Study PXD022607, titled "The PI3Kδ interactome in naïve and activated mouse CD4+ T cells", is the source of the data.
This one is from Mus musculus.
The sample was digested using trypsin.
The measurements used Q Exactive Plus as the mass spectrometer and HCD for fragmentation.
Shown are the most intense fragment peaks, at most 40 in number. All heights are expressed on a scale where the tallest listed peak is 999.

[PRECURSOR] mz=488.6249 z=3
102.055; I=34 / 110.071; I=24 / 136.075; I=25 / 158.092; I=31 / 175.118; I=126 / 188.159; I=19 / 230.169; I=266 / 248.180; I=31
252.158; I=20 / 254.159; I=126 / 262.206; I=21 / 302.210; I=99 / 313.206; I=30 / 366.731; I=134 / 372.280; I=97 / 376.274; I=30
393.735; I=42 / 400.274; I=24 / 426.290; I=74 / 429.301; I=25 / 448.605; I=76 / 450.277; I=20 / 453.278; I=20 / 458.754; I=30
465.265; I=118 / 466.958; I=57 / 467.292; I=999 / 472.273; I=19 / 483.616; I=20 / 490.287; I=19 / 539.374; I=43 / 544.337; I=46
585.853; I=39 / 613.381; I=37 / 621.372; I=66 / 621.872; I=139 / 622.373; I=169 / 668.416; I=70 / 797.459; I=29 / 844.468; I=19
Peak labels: 175.12 y1 +R, 302.21 y3++ +AK(tmt), 366.73 y4++ +E, 544.34 y7++ +IIE, 490.29 b2 +(tmt)-M(ox)I, 158.09 y1-NH3, 844.47 y5-NH3, 426.29 b2-CH4SO, 472.27 b2-H2O, 539.37 b3-CH4SO, 668.42 b4-CH4SO, 797.46 b5-CH4SO, 467.29 prec-CH4SO+++, 102.06 imm E, 230.17 intact tag
Candidates:
1) (tmt)-M(ox)IIEEAK(tmt)R, 0.90
PTMs: a TMT 6/10/11-plex tag on the N-terminus, oxidation on M1 and a TMT 6/10/11-plex tag on K7
Chemical formula: C58[13C]8H116N14[15N]2O18S
Monoisotopic mass: 1462.8583 Da
Precursor mass error: -3.7 ppm
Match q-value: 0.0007
Protein match: T-complex protein 1 subunit epsilon (Cct5, P80316)
Organism: Mus musculus
Measured neutral mass: 1462.853 Da
Order not fixed by the main ion series: I3-E4, A6-K7